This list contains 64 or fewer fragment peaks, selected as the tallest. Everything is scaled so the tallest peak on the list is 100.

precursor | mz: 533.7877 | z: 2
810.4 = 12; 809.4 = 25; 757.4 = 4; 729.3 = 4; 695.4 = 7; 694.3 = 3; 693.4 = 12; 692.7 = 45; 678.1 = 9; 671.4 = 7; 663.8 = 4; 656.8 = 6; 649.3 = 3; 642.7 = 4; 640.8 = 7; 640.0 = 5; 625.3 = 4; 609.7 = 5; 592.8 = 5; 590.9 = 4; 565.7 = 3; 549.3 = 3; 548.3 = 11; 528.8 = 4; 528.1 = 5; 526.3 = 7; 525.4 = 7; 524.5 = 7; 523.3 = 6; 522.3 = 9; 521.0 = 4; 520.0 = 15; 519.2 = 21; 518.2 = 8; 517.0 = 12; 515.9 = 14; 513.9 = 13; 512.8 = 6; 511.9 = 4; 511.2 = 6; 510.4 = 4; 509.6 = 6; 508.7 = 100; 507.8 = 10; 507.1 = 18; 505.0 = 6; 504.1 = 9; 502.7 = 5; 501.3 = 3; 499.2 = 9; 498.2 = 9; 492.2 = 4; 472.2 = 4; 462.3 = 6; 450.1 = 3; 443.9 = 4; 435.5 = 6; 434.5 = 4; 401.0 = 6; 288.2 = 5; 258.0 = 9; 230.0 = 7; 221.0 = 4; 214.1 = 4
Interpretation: (cam)-AENFFILR [0.50]; else AE(cam)NFFILR [0.35]
What each peak is under the best match: 288.2 (y(2)), 548.3 (y(4)), 695.4 (y(5)), 809.4 (y(6)), 258.0 (b(2)), 519.2 (b(4)), 649.3 (b(5)-NH3), 230.0 (a(2)), 549.3 (y(4) 13C), 810.4 (y(6) 13C)

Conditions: Protein digestion was performed with trypsin. Peptides were fragmented with CID. Fragments were measured at unit resolution, so match them within 0.5 m/z.